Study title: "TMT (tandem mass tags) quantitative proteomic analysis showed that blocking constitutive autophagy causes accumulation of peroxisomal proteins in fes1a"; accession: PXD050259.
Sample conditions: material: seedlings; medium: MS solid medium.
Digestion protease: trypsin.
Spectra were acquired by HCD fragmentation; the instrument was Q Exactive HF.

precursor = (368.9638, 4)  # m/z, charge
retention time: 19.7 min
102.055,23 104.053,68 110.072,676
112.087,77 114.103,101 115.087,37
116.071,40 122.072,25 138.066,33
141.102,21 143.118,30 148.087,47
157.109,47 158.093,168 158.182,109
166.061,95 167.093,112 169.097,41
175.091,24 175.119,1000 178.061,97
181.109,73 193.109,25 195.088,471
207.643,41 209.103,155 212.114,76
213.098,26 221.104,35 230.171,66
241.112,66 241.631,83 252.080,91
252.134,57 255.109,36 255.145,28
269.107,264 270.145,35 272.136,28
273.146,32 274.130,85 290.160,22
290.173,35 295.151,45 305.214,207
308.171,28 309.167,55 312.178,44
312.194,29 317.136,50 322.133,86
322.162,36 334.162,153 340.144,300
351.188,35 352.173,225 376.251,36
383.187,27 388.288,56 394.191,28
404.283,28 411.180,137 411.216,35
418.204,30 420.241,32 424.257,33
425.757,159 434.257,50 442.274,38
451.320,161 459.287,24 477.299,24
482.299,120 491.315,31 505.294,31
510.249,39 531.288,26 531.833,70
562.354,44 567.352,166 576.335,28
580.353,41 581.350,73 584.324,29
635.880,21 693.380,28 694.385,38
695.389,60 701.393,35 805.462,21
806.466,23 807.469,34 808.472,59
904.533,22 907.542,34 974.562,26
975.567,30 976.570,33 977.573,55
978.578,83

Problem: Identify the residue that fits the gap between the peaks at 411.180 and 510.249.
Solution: The gap is 99.069, which matches valine (V), residue mass 99.068.

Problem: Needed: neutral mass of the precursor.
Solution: 1471.826 Da. Working: subtract the proton mass 1.00728 from the m/z, then multiply by 4.

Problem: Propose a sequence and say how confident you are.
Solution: AMHAVIDRQK[TMTpro] - secure

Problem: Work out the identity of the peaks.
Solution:
104.053 → Imm-M
110.072 → Imm-H
112.087 → Imm-R-17
175.091 → a2
305.214 → cleaved tag
308.171 → internal HAV
322.133 → b3-18
340.144 → b3
383.187 → a4
411.180 → b4
424.257 → y8^3
425.757 → y4^2
451.320 → y1
482.299 → y5^2
510.249 → b5
531.833 → y6^2
562.354 → y2-17
567.352 → y7^2
635.880 → y8^2

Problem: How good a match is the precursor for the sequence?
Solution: A theoretical m/z of 368.9636 puts the error at +0.5 ppm.

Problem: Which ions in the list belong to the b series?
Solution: b3, b4 and b5.

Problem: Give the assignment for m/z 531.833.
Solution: The identity of the m/z 531.833 peak is y6^2: the last 6 residues (VIDRQK), charge 2+.